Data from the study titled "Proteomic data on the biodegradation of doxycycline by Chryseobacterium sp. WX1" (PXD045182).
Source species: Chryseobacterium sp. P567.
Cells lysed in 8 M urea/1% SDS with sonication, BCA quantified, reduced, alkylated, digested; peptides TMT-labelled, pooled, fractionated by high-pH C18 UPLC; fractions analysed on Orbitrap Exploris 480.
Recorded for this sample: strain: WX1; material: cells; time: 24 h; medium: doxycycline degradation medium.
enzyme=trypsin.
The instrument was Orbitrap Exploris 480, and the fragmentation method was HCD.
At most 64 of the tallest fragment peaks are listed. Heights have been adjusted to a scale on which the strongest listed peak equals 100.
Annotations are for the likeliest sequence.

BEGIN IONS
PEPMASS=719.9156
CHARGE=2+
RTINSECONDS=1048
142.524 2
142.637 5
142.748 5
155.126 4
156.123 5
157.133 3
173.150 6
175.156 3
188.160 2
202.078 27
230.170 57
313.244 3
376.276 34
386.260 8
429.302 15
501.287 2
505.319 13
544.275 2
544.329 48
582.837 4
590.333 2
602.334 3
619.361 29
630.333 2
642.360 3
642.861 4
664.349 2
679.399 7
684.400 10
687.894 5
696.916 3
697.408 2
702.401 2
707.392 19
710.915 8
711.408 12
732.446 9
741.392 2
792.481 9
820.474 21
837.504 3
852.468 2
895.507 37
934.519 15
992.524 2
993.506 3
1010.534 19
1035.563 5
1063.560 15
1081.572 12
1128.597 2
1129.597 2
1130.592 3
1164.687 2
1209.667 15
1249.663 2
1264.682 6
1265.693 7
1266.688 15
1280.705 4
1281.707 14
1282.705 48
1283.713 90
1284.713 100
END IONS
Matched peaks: y1 +K[+229.1629] 376.276, y2 +E 505.319, y3 +N 619.361, y4 +I 732.446, y5 +Y 895.507, y6 +D 1010.534, y7 2+ +K[+229.1629] 684.400, b2 +AK[+229.1629] 429.302, b3 +D 544.329, b4 +Y 707.392, b5 +I 820.474, b6 +N 934.519, b7 +E 1063.560, y3-NH3 602.334, y6-H2O 992.524, y6-NH3 993.506, a4 679.399, a5 792.481, a7 1035.563, prec-H2O 2+ 710.915, prec-NH3 2+ 711.408, tag ion 230.170
Top hit: AK[+229.1629]DYINEK[+229.1629] (99%)
Mods: a TMT 6/10/11-plex tag on K2 and a TMT 6/10/11-plex tag on K8 | Elemental formula: C59[13C]8H109N13[15N]2O19 | Monoisotopic mass: 1437.8233 Da | Error: -4.6 ppm | Backbone bonds with an ion: 7 of 7 | Observed mass: 1437.817 Da